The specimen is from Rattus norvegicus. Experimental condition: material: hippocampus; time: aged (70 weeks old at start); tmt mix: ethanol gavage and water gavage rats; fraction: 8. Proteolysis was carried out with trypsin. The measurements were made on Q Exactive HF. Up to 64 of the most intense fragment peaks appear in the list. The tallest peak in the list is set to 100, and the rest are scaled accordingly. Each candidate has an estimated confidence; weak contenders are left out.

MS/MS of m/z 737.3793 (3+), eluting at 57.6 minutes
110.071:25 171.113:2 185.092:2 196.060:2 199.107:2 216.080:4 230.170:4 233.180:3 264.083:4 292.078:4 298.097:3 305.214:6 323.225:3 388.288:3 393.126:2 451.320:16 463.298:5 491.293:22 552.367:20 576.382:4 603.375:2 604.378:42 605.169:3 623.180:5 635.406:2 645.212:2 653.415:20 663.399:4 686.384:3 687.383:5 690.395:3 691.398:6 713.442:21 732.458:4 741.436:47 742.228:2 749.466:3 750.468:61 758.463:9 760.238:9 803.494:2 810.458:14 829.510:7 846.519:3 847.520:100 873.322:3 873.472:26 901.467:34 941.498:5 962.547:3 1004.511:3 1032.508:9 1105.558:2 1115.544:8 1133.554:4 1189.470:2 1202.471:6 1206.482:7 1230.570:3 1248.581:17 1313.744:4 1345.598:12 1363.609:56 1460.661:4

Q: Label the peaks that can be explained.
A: y1 +K[TMTpro] = 451.320, y2 +T = 552.367, y3 +T = 653.415, y4 +P = 750.468, y5 +P = 847.520, y6 +D = 962.547, b1 +[TMTpro]-W = 491.293, b2 +L = 604.378, b3 +H = 741.436, b4 +C[Carbamidomethyl] = 901.467, b5 +M = 1032.508, b6 +T = 1133.554, b7 +D = 1248.581, b8 +D = 1363.609, b9 +P = 1460.661, y3-H2O = 635.406, y4-H2O = 732.458, y5-H2O = 829.510, b6-H2O = 1115.544, b7-H2O = 1230.570, b8-H2O = 1345.598, a1 = 463.298, a2 = 576.382, a3 = 713.442, a4 = 873.472, a5 = 1004.511, parent^2 = 1105.558, internal PT-CO = 171.113, internal PT = 199.107, internal C[Carbamidomethyl]M-CO = 264.083, internal C[Carbamidomethyl]M = 292.078, internal HC[Carbamidomethyl] = 298.097, internal C[Carbamidomethyl]MT = 393.126, immonium H = 110.071, tag ion = 305.214

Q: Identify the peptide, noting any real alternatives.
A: [TMTpro]-WLHC[Carbamidomethyl]MTDDPPTTK[TMTpro] (confident)

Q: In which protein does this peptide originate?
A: NADH dehydrogenase [ubiquinone] 1 alpha subcomplex subunit 12 (Ndufa12, F1LXA0), residues 93 to 105 (not unique: other genes encoding it, 1).